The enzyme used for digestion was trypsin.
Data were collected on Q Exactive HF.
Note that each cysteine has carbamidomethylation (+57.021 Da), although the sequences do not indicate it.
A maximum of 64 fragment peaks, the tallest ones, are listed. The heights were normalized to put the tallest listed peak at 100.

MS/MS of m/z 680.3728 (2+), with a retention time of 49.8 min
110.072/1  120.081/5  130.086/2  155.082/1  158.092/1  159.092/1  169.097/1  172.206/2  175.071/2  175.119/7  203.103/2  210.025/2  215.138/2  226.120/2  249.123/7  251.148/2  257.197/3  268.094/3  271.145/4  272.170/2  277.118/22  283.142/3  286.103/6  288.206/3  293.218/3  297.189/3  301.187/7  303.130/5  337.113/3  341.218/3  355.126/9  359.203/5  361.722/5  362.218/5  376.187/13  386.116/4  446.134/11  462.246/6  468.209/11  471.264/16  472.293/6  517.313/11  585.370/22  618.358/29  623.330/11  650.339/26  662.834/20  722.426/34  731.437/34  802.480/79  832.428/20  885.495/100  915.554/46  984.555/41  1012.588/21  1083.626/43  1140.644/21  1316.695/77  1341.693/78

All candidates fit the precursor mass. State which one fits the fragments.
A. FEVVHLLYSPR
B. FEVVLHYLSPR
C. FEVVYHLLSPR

FEVVYHLLSPR, candidate C. The number of matched b and y ions is 8 for A, 9 for B and 12 for C.

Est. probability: 99%
What each peak is: immonium H at 110.072; immonium F at 120.081; y1-NH3 at 158.092; y1 at 175.119; a2 at 249.123; y2 at 272.170; b2 at 277.118; y3 at 359.203; y6^2 at 361.722; b3 at 376.187; y4 at 472.293; y5 at 585.370; y6 at 722.426; y7 at 885.495; y8 at 984.555; y9 at 1083.626